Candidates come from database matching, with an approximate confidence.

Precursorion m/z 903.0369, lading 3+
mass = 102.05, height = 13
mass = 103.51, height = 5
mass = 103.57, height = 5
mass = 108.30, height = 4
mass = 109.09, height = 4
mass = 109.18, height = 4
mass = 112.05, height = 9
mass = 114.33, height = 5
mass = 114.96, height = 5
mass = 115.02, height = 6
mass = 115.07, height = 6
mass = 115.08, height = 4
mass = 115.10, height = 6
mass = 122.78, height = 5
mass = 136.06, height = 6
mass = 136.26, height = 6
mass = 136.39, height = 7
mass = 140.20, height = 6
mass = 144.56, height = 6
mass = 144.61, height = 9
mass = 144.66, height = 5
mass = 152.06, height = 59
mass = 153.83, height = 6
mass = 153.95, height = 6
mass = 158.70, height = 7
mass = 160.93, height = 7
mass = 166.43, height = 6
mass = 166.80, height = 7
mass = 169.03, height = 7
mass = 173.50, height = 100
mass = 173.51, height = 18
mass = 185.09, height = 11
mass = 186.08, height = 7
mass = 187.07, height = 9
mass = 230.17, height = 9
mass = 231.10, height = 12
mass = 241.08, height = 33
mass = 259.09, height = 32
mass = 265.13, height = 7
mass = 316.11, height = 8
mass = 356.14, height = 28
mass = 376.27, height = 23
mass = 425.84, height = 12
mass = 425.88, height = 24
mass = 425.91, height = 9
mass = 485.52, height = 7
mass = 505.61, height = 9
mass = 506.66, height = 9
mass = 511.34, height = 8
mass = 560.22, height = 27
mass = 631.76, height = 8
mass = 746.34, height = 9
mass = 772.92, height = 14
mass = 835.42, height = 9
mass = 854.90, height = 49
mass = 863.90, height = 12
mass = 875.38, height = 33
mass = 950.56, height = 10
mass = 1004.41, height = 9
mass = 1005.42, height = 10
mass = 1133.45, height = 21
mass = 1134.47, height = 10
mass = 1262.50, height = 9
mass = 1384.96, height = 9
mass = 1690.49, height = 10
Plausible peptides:
#1 (+229.16)-EEEEEEEEEAEAGEEAVPEEEG: 0.90
Mods: a TMT 6/10/11-plex tag on the N-terminus
Share of listed intensity explained: 18%
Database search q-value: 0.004
Source protein: Chromogranin-A (CHGA, P10645)
Protein's organism: Homo sapiens
Precursor neutral mass: 2706.089 Da
Cleavage: one end was not made by the enzyme
Peak identities:
102.05: Imm-E
187.07: y2-H2O
230.17: cleaved tag
316.11: y3-H2O
560.22: y5
746.34: b4
875.38: b5
1004.41: b6
1005.42: b6+i
1133.45: b7
1262.50: b8

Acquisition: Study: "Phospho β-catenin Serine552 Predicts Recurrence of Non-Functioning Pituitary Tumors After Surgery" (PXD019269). Biological source: Homo sapiens. Sample details: material: pituitary tumour tissue; clinical group: non-functioning pituitary tumour; extract: TiO2 phosphopeptide enrichment; tmt channels: non-invasive/non-recurrent (126), invasive (127, 129), recurrent (130); fraction: bRPLC fraction 4. Cleaved with trypsin. Tandem mass spectra were obtained on LTQ Orbitrap by means of HCD fragmentation.